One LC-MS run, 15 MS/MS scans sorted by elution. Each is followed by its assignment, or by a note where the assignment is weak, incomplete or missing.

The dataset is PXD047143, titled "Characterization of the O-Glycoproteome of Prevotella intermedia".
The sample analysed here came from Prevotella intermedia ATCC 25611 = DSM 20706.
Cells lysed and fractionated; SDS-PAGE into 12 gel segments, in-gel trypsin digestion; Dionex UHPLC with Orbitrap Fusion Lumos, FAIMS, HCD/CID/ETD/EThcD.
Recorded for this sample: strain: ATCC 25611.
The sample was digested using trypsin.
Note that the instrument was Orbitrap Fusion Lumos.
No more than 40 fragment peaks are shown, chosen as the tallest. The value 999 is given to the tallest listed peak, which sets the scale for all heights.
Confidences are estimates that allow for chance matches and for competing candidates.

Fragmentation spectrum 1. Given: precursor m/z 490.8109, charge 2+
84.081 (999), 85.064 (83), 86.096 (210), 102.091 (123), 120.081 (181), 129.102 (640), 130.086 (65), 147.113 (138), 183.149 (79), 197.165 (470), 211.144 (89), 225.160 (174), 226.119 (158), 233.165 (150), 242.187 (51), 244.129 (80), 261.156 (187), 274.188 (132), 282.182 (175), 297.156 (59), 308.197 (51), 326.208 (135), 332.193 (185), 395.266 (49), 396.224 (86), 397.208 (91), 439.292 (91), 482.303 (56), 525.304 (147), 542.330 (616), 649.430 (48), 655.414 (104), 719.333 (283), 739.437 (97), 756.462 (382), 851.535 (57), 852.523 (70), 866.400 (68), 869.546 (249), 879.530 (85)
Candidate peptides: none found

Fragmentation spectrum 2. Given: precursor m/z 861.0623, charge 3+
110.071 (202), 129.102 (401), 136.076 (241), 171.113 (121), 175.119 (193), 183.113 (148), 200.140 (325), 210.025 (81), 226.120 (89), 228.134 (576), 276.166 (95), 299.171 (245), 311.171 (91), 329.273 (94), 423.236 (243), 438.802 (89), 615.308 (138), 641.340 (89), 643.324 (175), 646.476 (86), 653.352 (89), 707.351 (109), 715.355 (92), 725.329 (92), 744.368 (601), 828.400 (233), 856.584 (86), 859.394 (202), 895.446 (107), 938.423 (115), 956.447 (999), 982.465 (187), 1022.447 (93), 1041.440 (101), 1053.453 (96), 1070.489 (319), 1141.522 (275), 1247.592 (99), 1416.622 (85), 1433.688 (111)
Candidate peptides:
* GAVAYDKN[Deamidated]KTDGSMANPDTGYFTR selected as M+1 [90%]
Theoretical neutral mass: 2579.1598 Da
Matched peaks: 136.076 imm Y; 171.113 internal AV; 175.119 y1; 200.140 a3; 228.134 b3; 276.166 y2; 299.171 b4; 423.236 y3; 643.324 y5; 744.368 y6; 859.394 y7; 956.447 y8; 1070.489 y9; 1141.522 y10; 1416.622 y13

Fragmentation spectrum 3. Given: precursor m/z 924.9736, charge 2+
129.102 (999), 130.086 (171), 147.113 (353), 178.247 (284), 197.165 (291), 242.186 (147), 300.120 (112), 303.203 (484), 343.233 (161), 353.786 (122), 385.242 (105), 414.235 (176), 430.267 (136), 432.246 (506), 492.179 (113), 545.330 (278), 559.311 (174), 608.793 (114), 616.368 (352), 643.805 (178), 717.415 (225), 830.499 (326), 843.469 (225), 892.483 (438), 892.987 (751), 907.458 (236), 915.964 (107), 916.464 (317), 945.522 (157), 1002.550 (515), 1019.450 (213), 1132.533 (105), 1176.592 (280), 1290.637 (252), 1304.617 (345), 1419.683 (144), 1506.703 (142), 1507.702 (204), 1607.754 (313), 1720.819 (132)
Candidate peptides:
* KITSENC[Propionamide]GDLTAIEGVK [90%]
Theoretical neutral mass: 1847.9299 Da; Precursor error: +1.5 ppm
Matched peaks: 129.102 y1-18; 130.086 y1-17; 147.113 y1; 242.186 b2; 303.203 y3; 343.233 b3; 414.235 y4-18; 430.267 b4; 432.246 y4; 545.330 y5; 559.311 b5; 616.368 y6; 643.805 b12-18(2+); 717.415 y7; 830.499 y8; 915.964 precursor-18(2+); 916.464 precursor-17(2+); 945.522 y9; 1002.550 y10; 1019.450 b9; 1132.533 b10; 1176.592 y11; 1290.637 y12; 1304.617 b12; 1419.683 y13; 1506.703 y14; 1507.702 y14 M+1; 1607.754 y15

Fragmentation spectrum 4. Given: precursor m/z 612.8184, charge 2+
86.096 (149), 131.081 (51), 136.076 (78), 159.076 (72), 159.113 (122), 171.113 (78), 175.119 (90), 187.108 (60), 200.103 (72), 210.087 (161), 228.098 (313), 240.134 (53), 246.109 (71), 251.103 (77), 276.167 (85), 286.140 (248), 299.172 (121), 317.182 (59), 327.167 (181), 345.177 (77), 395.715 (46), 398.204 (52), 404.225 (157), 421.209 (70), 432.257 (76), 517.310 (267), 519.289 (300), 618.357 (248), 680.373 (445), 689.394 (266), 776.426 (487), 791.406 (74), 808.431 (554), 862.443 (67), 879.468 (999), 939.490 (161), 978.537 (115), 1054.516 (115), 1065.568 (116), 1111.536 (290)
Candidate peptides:
* IGDYSAVSGSLR [90%]
Theoretical neutral mass: 1223.6146 Da; Precursor error: +6.2 ppm
Matched peaks: 86.096 imm L/I; 136.076 imm Y; 171.113 b2; 175.119 y1; 286.140 b3; 421.209 internal YSAV; 432.257 y4; 519.289 y5; 618.357 y6; 689.394 y7; 776.426 y8; 939.490 y9; 1054.516 y10; 1111.536 y11
Likely co-fragmented peptide: ASSVAQYLQTR [z=2] - 159.076 b2; 246.109 b3; 276.167 y2; 345.177 b4; 404.225 y3; 517.310 y4; 680.373 y5; 808.431 y6; 879.468 y7; 978.537 y8; 1065.568 y9

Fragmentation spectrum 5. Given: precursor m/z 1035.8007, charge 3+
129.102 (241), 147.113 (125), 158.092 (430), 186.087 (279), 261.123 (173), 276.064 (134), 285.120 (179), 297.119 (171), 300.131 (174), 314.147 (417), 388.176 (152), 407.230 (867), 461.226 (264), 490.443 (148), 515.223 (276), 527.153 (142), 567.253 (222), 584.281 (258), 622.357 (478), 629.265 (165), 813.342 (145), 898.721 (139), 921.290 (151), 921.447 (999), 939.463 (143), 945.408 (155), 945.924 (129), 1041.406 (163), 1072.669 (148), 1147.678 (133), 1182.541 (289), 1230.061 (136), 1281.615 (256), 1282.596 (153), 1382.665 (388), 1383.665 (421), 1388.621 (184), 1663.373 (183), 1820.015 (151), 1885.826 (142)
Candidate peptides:
* NAQGNVVM[Oxidation]DKFEC[Carbamidomethyl]DVTVENW[Oxidation]DSKPYK [40%]
Matched peaks: 129.102 y1-18; 147.113 y1; 158.092 a2; 186.087 b2; 261.123 internal PY; 276.064 internal C[Carbamidomethyl]D; 297.119 b3-17; 300.131 internal QGN; 314.147 b3; 407.230 y3; 461.226 y7-18(2+); 567.253 b6-17; 584.281 b6; 622.357 y5; 921.447 y7-18; 939.463 y7; 945.408 b9; 1182.541 y9; 1281.615 y10; 1382.665 y11; 1383.665 y11 M+1; 1885.826 y15

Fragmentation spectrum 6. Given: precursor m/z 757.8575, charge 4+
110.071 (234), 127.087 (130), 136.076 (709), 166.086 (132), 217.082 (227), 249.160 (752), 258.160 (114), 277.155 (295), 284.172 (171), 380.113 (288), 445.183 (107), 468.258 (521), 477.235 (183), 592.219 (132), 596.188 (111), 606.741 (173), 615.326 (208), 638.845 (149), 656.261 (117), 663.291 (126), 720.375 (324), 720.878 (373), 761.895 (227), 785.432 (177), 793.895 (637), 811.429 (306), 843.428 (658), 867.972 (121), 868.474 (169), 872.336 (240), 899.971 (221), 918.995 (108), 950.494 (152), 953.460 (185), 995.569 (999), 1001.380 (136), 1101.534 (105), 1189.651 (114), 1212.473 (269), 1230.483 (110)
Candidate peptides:
* YLSEM[Dioxidation]TDEQTLVM[Oxidation]YSGHPLGLFPSHK [85%]
Theoretical neutral mass: 3027.3994 Da; Precursor error: +0.5 ppm
Matched peaks: 110.071 imm H; 136.076 imm Y; 217.082 internal SE; 249.160 a2; 277.155 b2; 284.172 y2; 380.113 internal SEM[Dioxidation]; 445.183 internal YSGH; 468.258 y4; 615.326 y5; 638.845 y12(2+); 656.261 b5; 720.375 y13(2+); 720.878 y13(2+) M+1; 761.895 y14-64(2+); 785.432 y7; 793.895 y14(2+); 811.429 y15-64(2+); 843.428 y15(2+); 867.972 y16-64(2+); 868.474 y16-64(2+) M+1; 872.336 b7; 899.971 y16(2+); 950.494 y17(2+); 995.569 y9; 1001.380 b8; 1189.651 y11; 1212.473 b10-18; 1230.483 b10

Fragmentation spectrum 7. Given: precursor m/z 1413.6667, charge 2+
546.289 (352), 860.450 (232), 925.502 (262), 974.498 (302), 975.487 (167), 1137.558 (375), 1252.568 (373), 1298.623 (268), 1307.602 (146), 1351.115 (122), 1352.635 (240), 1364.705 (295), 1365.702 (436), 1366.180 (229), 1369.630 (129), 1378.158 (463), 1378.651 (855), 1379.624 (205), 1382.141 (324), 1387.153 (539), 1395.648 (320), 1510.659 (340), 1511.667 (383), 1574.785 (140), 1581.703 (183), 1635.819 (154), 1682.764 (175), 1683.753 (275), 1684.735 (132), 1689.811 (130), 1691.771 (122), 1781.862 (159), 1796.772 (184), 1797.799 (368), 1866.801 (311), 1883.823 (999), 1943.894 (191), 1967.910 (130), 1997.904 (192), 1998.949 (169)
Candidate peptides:
* TLTLDNATISNTADE[Methyl]DYNGSGIGIDNK [40%]
Matched peaks: 546.289 y5; 860.450 y9; 925.502 b9-18; 974.498 y10; 1137.558 y11; 1252.568 y12; 1395.648 y13; 1510.659 y14; 1511.667 y14 M+1; 1574.785 b15; 1581.703 y15; 1682.764 y16; 1683.753 y16 M+1; 1689.811 b16; 1796.772 y17; 1866.801 y18-17; 1883.823 y18

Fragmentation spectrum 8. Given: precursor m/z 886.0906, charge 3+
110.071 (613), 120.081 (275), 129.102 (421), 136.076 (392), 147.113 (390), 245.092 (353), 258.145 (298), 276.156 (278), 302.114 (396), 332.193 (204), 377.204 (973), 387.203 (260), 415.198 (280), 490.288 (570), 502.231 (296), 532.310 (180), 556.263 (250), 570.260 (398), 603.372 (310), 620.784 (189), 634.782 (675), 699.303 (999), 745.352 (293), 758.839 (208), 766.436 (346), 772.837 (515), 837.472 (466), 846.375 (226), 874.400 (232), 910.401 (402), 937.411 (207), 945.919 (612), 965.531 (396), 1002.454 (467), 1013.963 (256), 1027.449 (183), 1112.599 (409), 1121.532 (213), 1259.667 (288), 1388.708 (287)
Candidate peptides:
* FN[Ammonia-loss]GLSKDEQHEEFFQAYIITEK [75%]
Matched peaks: 110.071 imm H; 120.081 imm F; 129.102 y1-18; 136.076 imm Y; 147.113 y1; 245.092 b2; 258.145 y2-18; 276.156 y2; 302.114 b3; 377.204 y3; 387.203 a4; 415.198 b4; 490.288 y4; 502.231 b5; 570.260 b10(2+); 603.372 y5; 634.782 b11(2+); 699.303 b12(2+); 745.352 b7; 766.436 y6; 772.837 b13(2+); 837.472 y7; 846.375 b14(2+); 874.400 b8; 910.401 b15(2+); 937.411 b16-17(2+); 945.919 b16(2+); 965.531 y8; 1002.454 b9; 1027.449 b17(2+); 1112.599 y9; 1121.532 y18(2+); 1259.667 y10; 1388.708 y11

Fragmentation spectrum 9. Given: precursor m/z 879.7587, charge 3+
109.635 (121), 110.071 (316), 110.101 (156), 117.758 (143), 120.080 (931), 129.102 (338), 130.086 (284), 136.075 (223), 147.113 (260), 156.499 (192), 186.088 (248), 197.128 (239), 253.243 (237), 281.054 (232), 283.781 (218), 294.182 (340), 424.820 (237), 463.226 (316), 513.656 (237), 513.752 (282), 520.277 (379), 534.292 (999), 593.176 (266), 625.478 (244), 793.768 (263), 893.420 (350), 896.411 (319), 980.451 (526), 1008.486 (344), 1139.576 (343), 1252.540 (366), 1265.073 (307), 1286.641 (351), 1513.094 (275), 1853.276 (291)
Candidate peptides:
* VM[Oxidation]HELGIETLFVSNASGGMNPE[Methyl]FK [35%]
Matched peaks: 110.071 imm H; 120.080 imm F; 129.102 y1-18; 130.086 y1-17; 147.113 y1; 186.088 internal NA; 294.182 y2; 463.226 b8(2+); 513.752 b9(2+); 534.292 y4; 893.420 y8; 980.451 y9; 1008.486 b9-18; 1139.576 b10; 1286.641 b11

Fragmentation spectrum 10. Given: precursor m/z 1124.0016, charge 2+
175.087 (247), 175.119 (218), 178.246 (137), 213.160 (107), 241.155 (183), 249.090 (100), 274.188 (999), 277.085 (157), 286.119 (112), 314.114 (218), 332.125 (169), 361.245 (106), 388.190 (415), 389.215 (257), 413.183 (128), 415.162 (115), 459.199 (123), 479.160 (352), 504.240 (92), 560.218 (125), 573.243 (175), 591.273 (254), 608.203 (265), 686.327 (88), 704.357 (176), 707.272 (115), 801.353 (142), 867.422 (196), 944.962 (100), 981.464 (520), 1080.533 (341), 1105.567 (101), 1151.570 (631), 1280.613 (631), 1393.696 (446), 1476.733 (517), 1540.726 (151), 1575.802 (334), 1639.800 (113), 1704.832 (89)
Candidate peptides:
* MEW[Dioxidation]EVM[Oxidation]LEAVNYLSDDVR [70%]
* M[Dioxidation]EWEVM[Oxidation]LEAVNYLSDDVR [15%]
These differ only in where the modification sits.
Matched peaks, taking the likeliest candidate: 175.119 y1; 274.188 y2; 389.215 y3; 479.160 b3; 504.240 y4; 591.273 y5; 608.203 b4; 704.357 y6; 707.272 b5; 867.422 y7; 981.464 y8; 1080.533 y9; 1151.570 y10; 1280.613 y11; 1393.696 y12; 1476.733 y13-64; 1540.726 y13; 1575.802 y14-64; 1639.800 y14

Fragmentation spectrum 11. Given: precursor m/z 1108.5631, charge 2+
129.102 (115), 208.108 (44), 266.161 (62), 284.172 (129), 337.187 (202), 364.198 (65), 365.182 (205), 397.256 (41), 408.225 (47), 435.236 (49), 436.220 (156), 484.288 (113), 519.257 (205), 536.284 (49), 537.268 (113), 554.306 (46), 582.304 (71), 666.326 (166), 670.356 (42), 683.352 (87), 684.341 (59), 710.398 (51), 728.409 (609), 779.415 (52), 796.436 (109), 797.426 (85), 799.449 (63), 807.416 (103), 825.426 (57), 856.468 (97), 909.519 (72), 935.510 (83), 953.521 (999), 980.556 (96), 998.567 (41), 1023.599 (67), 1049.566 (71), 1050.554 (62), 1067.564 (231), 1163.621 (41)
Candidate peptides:
* QPGVATFILAC[Trioxidation]NPGAPFSLHK [40%]
Matched peaks: 129.102 y1-18; 208.108 b2-18; 266.161 y2-18; 284.172 y2; 364.198 b4-18; 365.182 b4-17; 397.256 y3; 435.236 b5-18; 436.220 b5-17; 484.288 y4; 536.284 b6-18; 537.268 b6-17; 582.304 internal PFSLH; 683.352 b7-18; 684.341 b7-17; 710.398 y6-18; 728.409 y6; 796.436 b8-18; 797.426 b8-17; 799.449 y7; 856.468 y8; 909.519 b9-18; 935.510 y9-18; 953.521 y9; 980.556 b10-18; 998.567 b10; 1067.564 y10

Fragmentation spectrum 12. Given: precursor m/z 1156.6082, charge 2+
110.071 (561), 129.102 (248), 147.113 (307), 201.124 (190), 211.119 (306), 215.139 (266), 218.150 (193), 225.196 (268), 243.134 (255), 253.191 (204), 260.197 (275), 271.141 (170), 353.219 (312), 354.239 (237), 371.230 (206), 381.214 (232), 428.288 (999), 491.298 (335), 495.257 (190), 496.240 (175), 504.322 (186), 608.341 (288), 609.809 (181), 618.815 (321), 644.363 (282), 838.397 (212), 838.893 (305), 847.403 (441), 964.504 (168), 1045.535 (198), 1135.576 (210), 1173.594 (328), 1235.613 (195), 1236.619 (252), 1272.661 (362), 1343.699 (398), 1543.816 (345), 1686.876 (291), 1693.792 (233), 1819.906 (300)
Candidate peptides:
* EIGVNLE[Methyl]SLAVQNC[Carbamidomethyl]ISE[Methyl]PLAK [90%]
Theoretical neutral mass: 2311.2093 Da; Precursor error: -3.2 ppm
Matched peaks: 129.102 y1-18; 147.113 y1; 201.124 y2-17; 215.139 a2; 218.150 y2; 243.134 b2; 271.141 internal GVN; 371.230 internal SLAV; 381.214 b4-18; 428.288 y4; 495.257 b5-18; 496.240 b5-17; 608.341 b6-18; 1045.535 y9; 1173.594 y10; 1272.661 y11; 1343.699 y12; 1543.816 y14; 1686.876 y15

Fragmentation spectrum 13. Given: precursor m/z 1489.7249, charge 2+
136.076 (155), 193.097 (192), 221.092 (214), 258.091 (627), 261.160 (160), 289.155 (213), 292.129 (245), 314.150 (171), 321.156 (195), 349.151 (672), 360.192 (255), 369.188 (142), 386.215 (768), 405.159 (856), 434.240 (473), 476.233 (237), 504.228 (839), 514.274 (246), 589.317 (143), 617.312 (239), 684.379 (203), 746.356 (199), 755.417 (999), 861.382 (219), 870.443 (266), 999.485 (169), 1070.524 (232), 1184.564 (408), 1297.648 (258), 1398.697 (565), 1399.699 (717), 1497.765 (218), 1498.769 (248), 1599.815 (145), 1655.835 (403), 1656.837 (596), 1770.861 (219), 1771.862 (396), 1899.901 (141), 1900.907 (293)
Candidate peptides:
* GYAGIPC[Carbamidomethyl]FVLEDGTVTLNAEDAGLQPNR selected as M+1 [99%]
Theoretical neutral mass: 2976.4287 Da
Matched peaks: 136.076 imm Y; 193.097 a2; 221.092 b2; 258.091 internal PC[Carbamidomethyl]; 292.129 b3; 321.156 a4; 349.151 b4; 369.188 y3-17; 386.215 y3; 405.159 internal PC[Carbamidomethyl]F; 504.228 internal PC[Carbamidomethyl]FV; 514.274 y4; 617.312 internal PC[Carbamidomethyl]FVL; 684.379 y6; 746.356 internal PC[Carbamidomethyl]FVLE; 755.417 y7; 870.443 y8; 999.485 y9; 1070.524 y10; 1184.564 y11; 1297.648 y12; 1398.697 y13; 1399.699 y13 M+1; 1497.765 y14; 1498.769 y14 M+1; 1655.835 y16; 1656.837 y16 M+1; 1770.861 y17; 1771.862 y17 M+1; 1899.901 y18; 1900.907 y18 M+1

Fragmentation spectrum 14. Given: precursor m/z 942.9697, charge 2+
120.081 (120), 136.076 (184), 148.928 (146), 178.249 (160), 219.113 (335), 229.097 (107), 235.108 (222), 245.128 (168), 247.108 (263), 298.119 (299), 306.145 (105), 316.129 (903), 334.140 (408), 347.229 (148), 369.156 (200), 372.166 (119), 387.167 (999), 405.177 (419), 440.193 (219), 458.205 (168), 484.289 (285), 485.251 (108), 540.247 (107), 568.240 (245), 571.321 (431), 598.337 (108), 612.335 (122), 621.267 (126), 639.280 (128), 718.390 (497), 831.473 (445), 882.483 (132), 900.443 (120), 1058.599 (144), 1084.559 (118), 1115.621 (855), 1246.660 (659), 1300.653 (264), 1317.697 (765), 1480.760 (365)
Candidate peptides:
* [Acetyl]-GFSAYAMGNIIFSHLSK [85%]
Theoretical neutral mass: 1883.9240 Da; Precursor error: +0.4 ppm
Matched peaks: 120.081 imm F; 136.076 imm Y; 219.113 a2; 229.097 b2-18; 235.108 internal FS; 247.108 b2; 306.145 a3; 316.129 b3-18; 334.140 b3; 347.229 y3; 372.166 internal FSH; 387.167 b4-18; 405.177 b4; 484.289 y4; 485.251 internal IFSH; 540.247 a5; 568.240 b5; 571.321 y5; 621.267 b6-18; 639.280 b6; 718.390 y6; 831.473 y7; 1058.599 y9; 1115.621 y10; 1246.660 y11; 1317.697 y12; 1480.760 y13

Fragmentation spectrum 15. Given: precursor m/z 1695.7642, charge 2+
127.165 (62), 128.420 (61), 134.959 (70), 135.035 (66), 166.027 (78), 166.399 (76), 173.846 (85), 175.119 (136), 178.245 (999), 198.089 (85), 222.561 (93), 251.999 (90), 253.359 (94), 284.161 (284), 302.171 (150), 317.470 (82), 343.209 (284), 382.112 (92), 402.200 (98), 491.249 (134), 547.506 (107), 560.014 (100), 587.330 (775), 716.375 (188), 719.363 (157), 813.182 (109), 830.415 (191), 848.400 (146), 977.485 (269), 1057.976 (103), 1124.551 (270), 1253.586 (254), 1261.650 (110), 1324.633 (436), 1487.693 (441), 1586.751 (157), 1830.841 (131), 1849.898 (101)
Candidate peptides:
* TTVFLSDMNDFAAM[Oxidation]NEVYAEFFNEPFPAR selected as M+1 [45%]
* TTVFLSDM[Oxidation]NDFAAMNEVYAEFFNEPFPAR selected as M+1 [40%]
These differ only in where the modification sits.
Matched peaks, taking the likeliest candidate: 175.119 y1; 284.161 b3-18; 302.171 b3; 343.209 y3; 587.330 y5; 716.375 y6; 830.415 y7; 977.485 y8; 1124.551 y9; 1253.586 y10; 1324.633 y11; 1487.693 y12; 1586.751 y13